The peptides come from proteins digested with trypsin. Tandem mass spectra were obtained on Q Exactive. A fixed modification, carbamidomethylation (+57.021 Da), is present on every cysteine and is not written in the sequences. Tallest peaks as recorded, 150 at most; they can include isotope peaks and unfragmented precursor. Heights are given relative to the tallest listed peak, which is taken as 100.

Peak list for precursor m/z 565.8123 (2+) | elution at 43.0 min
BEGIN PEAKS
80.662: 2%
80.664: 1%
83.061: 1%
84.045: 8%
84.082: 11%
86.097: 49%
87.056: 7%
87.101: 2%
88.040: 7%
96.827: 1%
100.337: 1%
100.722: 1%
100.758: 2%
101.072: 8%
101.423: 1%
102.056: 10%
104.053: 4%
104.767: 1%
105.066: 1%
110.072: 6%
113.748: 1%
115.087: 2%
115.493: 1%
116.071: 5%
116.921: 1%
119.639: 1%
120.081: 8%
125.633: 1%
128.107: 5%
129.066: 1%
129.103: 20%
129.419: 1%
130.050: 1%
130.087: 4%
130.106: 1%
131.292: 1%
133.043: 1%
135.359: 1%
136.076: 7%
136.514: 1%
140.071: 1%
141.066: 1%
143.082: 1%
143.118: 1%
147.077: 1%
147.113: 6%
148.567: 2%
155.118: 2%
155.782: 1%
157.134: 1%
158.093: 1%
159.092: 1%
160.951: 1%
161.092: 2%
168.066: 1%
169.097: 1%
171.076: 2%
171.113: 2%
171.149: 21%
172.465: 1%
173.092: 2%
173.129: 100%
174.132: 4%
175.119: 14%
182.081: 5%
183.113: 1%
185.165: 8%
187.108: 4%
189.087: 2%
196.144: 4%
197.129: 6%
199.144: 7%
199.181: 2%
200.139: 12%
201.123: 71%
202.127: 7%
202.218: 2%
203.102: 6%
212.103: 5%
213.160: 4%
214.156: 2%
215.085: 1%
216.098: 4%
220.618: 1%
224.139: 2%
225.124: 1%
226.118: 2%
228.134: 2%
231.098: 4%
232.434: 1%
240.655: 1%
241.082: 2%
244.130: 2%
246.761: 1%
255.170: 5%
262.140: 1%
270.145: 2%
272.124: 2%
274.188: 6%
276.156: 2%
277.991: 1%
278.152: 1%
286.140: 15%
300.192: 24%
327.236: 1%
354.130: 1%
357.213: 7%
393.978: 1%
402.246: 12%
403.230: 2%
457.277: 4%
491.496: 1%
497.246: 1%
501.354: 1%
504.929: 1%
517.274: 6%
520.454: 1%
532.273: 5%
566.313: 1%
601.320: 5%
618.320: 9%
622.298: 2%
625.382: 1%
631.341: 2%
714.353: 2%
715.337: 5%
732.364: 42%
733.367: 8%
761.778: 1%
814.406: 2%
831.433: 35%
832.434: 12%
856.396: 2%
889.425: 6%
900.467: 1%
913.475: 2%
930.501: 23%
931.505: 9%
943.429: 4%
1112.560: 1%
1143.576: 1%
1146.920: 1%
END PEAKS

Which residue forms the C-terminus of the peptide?
R (arginine).

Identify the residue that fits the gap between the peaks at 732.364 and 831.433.
A gap of 99.069 fits valine (V), residue mass 99.068.

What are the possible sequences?
SIVVNTDQVR
Conf.: confident

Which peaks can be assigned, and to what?
173.129 a2 | 201.123 b2 | 86.097 L/I immonium | 732.364 y6 | 831.433 y7 | 300.192 b3 | 930.501 y8 | 171.149 internal VV-CO | 175.119 y1 | 402.246 y3 | 832.434 y7 13C | 200.139 internal QV-CO | 618.320 y5 | 931.505 y8 13C | 185.165 internal IV-CO | 733.367 y6 13C | 101.072 Q immonium | 84.045 Q-NH3 immonium | 199.144 internal VV | 202.127 b2 13C | 87.056 N immonium | 88.040 D immonium | 517.274 y4 | 274.188 y2 | 715.337 y6-NH3 | 174.132 a2 13C | 213.160 internal IV | 216.098 internal NT | 228.134 internal QV | 814.406 y7-NH3 | 87.101 L/I immonium 13C | 913.475 y8-NH3 | 714.353 y6-H2O | 158.093 y1-NH3 | 183.113 b2-H2O

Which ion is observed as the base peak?
The peak at m/z 173.129 comes from a2, that is, the first 2 residues (SI), charge 1+, minus CO.

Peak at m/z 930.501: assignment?
Identity of m/z 930.501: y8 - the last 8 residues (VVNTDQVR), charge 1+.

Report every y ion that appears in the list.
y1, y2, y3, y4, y5, y6, y7 and y8.